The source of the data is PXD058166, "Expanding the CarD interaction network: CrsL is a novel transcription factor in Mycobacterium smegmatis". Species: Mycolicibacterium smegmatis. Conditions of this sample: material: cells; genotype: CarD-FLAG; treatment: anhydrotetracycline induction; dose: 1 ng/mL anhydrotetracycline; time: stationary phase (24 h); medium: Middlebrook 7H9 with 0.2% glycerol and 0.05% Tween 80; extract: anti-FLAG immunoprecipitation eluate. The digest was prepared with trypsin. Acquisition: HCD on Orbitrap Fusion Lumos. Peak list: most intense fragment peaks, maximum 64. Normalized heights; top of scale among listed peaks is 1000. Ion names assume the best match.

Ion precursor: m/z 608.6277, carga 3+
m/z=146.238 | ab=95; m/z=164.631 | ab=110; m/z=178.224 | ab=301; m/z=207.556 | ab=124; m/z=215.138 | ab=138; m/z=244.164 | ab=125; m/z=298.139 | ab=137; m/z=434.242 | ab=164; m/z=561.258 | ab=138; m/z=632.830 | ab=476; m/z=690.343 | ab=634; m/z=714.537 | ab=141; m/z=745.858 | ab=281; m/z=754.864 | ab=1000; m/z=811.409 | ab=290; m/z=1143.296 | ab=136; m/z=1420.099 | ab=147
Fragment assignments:
| m/z | ion |
|---|---|
| 298.139 | b3-H2O |
| 632.830 | y9^2 |
| 690.343 | y10^2 |
| 745.858 | y11-H2O^2 |
| 754.864 | y11^2 |
| 811.409 | y12^2 |
Proposed peptides:
1. DSIEDFQDFWRPIR: 0.90
Error: -1.4 ppm; Bonds covered: 4 of 13; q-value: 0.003; Species: Mycolicibacterium smegmatis; Neutral mass: 1822.861 Da